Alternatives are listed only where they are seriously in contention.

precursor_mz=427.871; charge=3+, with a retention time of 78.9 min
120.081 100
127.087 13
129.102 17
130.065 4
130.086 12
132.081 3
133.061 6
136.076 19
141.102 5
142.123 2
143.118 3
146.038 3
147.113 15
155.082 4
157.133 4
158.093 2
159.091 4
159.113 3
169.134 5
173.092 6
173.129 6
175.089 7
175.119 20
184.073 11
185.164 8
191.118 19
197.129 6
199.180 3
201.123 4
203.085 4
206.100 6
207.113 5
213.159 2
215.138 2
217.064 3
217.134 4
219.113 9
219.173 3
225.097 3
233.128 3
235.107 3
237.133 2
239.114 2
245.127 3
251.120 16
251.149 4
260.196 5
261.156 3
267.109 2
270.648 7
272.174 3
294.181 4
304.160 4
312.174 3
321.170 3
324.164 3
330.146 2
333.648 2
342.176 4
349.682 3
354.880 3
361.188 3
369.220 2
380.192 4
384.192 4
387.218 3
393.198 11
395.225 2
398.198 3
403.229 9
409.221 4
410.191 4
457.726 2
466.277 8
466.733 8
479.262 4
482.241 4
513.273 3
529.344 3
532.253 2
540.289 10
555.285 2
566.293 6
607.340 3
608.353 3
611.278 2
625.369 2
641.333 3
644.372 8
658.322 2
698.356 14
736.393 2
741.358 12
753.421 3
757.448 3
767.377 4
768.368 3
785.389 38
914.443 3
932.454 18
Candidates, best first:
1) FAMFSGTHVER: 99%
Share of listed intensity explained: 48% | Backbone bonds with an ion: 9 of 10
Assigned peaks: imm F (120.08), y1-NH3 (158.09), AM-CO internal (175.09), y1 (175.12), a2 (191.12), AM internal (203.09), FS-CO internal (207.11), b2 (219.11), FS internal (235.11), HV internal (237.13), TH internal (239.11), y4++ (270.65), y2 (304.16), y5++ (321.17), y6++ (349.68), y7-H2O++ (384.19), y7++ (393.20), y3 (403.23), y8-H2O++ (457.73), y8++ (466.73), y9++ (532.25), y4 (540.29), y5 (641.33), y6 (698.36), y7-H2O (767.38), y7-NH3 (768.37), y7 (785.39), y8-H2O (914.44), y8 (932.45)

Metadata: Sampled organism(s): Homo sapiens. Sample details: run type: fraction series; strain: HEK293; material: cells; dose: 250 µg peptide; fraction: 06. Fragmentation by HCD.